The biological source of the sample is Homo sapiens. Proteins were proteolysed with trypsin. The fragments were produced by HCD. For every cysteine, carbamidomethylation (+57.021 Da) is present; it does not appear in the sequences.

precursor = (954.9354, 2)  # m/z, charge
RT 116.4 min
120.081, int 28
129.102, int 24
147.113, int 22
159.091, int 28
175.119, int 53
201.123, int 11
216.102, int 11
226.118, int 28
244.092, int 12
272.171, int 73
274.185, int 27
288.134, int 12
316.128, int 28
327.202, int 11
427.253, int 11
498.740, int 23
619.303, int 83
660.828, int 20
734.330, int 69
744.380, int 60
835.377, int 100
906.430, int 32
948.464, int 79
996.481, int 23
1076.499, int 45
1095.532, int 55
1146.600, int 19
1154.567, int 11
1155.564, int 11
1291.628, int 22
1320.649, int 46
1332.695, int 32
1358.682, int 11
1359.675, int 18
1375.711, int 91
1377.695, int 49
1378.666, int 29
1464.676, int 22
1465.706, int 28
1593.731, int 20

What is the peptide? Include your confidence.
- WEESGPQFITN[Deamidated]SEEVR, 90%

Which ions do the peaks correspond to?
120.081 imm(F), 159.091 imm(W), 175.119 y1+, 226.118 int(PQ), 274.185 y2+, 288.134 a2+, 316.128 b2+, 619.303 y5+, 660.828 y11++, 734.330 y6+, 835.377 y7+, 948.464 y8+, 1095.532 y9+, 1320.649 y11+, 1464.676 y13+, 1593.731 y14+

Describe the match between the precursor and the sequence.
Error +1.3 ppm vs. calculated m/z 954.9341.

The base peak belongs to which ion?
You are looking at y7+ at m/z 835.377, which corresponds to the last 7 residues (TNSEEVR), charge 1+.

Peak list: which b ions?
b2.